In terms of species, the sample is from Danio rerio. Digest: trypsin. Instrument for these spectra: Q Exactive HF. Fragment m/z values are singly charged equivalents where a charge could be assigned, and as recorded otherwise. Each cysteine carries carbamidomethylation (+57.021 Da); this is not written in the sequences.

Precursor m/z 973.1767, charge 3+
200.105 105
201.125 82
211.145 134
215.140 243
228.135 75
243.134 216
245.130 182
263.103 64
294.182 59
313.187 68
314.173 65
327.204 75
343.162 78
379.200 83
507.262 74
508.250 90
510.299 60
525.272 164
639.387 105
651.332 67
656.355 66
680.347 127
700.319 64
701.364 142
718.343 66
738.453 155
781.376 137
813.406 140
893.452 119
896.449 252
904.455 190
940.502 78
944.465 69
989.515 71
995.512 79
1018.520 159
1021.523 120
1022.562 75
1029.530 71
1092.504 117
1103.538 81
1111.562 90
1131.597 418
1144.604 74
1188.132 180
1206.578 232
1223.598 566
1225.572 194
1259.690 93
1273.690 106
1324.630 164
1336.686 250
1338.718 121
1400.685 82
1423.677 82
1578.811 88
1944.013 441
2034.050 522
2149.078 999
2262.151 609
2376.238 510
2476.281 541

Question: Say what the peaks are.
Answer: {"internal IS": 201.125, "a2": 215.140, "internal GGI": 228.135, "b2": 243.134, "internal LAQ": 313.187, "b3": 314.173, "internal IDGG": 343.162, "b5-18": 525.272, "y5": 651.332, "b6": 656.355, "y7": 893.452, "y8": 1021.523, "y20^2": 1131.597, "y21^2": 1188.132, "y10-17": 1206.578, "y10": 1223.598, "y11": 1336.686, "y13": 1578.811, "y18": 2034.050, "y19": 2149.078, "y20": 2262.151, "y22": 2476.281}

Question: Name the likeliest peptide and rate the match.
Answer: ELAQTLIDGGILDELISDKLENFNTR
Confidence: 0.98
Close rivals: none

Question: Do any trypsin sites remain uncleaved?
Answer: 1, after K19.

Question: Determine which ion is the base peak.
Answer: m/z 2149.078 = y19; the last 19 residues (DGGILDELISDKLENFNTR), charge 1+.